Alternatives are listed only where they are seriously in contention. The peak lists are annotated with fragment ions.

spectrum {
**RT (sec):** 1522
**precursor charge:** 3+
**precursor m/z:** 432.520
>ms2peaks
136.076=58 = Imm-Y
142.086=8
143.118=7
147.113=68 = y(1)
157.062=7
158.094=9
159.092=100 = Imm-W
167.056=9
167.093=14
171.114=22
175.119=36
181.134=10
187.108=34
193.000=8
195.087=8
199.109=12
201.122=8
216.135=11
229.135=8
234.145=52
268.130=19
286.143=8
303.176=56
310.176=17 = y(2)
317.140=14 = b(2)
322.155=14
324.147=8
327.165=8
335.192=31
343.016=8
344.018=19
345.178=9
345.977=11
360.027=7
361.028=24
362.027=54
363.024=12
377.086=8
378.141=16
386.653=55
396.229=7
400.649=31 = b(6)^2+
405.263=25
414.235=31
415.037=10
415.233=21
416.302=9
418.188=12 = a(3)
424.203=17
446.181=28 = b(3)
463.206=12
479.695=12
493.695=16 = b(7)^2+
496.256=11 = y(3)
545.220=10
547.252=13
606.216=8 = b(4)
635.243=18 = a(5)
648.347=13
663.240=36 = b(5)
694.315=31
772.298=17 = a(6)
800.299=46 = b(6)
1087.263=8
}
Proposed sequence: RC[Carbamidomethyl]EC[Carbamidomethyl]GHWYK (99%)
Molecular formula: C55H78N18O15S2
Theoretical neutral mass: 1294.5335 Da
Share of listed intensity explained: 36%
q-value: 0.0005
Protein: Cytochrome c oxidase polypeptide Vb (100134926, Q1HPX0)

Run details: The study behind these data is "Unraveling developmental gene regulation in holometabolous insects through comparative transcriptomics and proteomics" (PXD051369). The sample was prepared from Bombyx mori. Cleavage enzyme: trypsin. Acquired on Orbitrap Exploris 480 with HCD.